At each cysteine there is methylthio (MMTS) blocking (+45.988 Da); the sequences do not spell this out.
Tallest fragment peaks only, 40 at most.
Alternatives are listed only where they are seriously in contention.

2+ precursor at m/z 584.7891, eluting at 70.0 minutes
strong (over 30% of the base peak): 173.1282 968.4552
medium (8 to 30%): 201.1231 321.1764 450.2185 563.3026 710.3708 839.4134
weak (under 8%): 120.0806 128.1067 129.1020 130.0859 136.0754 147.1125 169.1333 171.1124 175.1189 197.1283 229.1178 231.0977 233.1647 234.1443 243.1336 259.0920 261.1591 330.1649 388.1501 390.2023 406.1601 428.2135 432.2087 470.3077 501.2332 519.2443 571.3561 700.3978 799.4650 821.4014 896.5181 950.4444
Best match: TVEEFLESSK 0.99
Molecular formula: C51H81N11O20; Theoretical neutral mass: 1167.5659 Da; Intensity explained: 87%; Bonds covered: 8 of 9; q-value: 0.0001; Protein: NmrA-like domain-containing protein (AXG93_1487s1260, A0A176WN54); Protein positions: 305-314; Observed mass: 1167.564 Da; Residues whose order the peaks leave open: T1-V2
Fragment matches:
| m/z | ion |
|---|---|
| 147.1125 | y1 |
| 234.1443 | y2 |
| 321.1764 | y3 |
| 450.2185 | y4 |
| 563.3026 | y5 |
| 710.3708 | y6 |
| 839.4134 | y7 |
| 968.4552 | y8 |
| 201.1231 | b2 |
| 330.1649 | b3 |
| 129.1020 | y1-H2O |
| 130.0859 | y1-NH3 |
| 432.2087 | y4-H2O |
| 821.4014 | y7-H2O |
| 950.4444 | y8-H2O |
| 173.1282 | a2 |
| 229.1178 | int. VE |
| 231.0977 | int. EE-CO |
| 233.1647 | int. FL-CO |
| 243.1336 | int. LE |
| 259.0920 | int. EE |
| 261.1591 | int. FL |
| 388.1501 | int. EEF-H2O |
| 390.2023 | int. EFL |
| 406.1601 | int. EEF |
| 519.2443 | int. EEFL |
| 120.0806 | Imm-F |
Another precursor seems to contribute: TPSAALENAPVETPVVR (3+), giving y1 175.1189, b5 428.2135, y4 470.3077, y5 571.3561, y6 700.3978, y7 799.4650, y8 896.5181

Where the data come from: Sample origin: Marchantia polymorpha. Proteolysis was carried out with trypsin. Instrument: Orbitrap Exploris 480 (fragmentation by HCD).